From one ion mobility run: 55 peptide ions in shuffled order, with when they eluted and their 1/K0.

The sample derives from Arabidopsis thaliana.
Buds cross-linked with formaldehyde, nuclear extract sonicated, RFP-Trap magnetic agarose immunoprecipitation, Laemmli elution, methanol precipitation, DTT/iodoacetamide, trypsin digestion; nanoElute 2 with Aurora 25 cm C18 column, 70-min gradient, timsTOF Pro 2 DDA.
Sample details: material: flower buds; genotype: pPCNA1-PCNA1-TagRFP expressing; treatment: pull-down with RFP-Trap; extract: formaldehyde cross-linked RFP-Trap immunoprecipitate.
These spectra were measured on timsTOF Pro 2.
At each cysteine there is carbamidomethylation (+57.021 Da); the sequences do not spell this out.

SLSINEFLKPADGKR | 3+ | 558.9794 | 48.3 min | 0.827
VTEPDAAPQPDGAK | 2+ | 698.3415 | 13.8 min | 0.935
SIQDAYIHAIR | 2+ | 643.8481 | 33.6 min | 0.981
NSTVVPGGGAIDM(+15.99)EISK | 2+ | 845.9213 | 35.9 min | 1.040
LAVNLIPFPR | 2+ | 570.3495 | 69.6 min | 0.871
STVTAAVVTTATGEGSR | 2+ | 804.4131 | 30.3 min | 1.039
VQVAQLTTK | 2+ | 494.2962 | 20.9 min | 0.824
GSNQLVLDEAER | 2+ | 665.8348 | 26.7 min | 0.936
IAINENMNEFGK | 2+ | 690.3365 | 37.4 min | 0.952
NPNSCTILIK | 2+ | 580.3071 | 28.2 min | 0.869
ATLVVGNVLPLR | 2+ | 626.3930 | 65.1 min | 0.934
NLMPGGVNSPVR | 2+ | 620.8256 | 33.4 min | 0.892
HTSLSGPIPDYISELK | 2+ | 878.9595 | 59.5 min | 1.084
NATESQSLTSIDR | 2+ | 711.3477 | 20.7 min | 0.956
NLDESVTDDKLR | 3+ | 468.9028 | 20.6 min | 0.790
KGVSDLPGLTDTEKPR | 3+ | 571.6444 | 26.4 min | 0.871
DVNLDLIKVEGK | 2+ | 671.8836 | 48.3 min | 0.981
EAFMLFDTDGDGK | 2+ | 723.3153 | 60.5 min | 0.967
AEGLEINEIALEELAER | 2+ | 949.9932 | 70.9 min | 1.131
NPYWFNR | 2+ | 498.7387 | 35.1 min | 0.828
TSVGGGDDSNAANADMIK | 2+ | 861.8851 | 20.2 min | 1.040
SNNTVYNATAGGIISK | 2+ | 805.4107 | 32.0 min | 1.028
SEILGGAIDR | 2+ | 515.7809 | 30.5 min | 0.849
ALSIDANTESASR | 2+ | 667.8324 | 20.8 min | 0.926
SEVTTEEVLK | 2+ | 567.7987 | 23.3 min | 0.836
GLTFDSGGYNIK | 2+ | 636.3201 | 40.0 min | 0.913
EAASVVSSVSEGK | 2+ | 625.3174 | 18.8 min | 0.898
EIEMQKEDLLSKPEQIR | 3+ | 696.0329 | 36.0 min | 0.902
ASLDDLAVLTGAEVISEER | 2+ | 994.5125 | 73.1 min | 1.138
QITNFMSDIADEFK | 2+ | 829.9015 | 73.5 min | 1.085
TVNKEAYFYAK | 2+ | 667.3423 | 19.1 min | 0.966
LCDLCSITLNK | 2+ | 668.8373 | 42.3 min | 0.954
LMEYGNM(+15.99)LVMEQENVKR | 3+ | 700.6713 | 38.3 min | 0.920
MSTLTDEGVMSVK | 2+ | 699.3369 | 37.4 min | 0.968
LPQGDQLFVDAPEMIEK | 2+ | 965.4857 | 66.5 min | 1.144
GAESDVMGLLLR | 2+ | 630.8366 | 68.4 min | 0.923
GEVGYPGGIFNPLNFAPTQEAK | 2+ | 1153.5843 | 76.3 min | 1.216
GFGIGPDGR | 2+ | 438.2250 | 24.8 min | 0.770
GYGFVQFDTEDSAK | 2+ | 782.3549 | 45.9 min | 1.051
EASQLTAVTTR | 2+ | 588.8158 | 19.5 min | 0.885
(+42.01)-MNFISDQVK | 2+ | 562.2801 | 60.6 min | 0.879
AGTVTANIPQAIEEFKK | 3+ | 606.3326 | 51.9 min | 0.852
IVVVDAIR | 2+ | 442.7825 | 37.4 min | 0.822
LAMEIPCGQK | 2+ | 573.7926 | 32.1 min | 0.868
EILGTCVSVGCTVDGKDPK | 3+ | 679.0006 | 35.8 min | 0.958
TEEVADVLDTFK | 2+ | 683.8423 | 60.2 min | 0.977
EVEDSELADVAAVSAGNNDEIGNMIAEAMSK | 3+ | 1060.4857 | 76.6 min | 1.082
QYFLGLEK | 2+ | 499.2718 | 44.2 min | 0.852
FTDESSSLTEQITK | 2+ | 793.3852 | 33.0 min | 1.016
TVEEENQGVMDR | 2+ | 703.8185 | 14.4 min | 0.944
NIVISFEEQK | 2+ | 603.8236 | 43.7 min | 0.894
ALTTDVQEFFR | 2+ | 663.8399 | 63.0 min | 0.936
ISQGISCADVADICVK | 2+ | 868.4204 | 43.2 min | 1.094
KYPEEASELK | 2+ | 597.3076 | 14.3 min | 0.911
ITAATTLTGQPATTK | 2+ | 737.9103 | 22.8 min | 0.978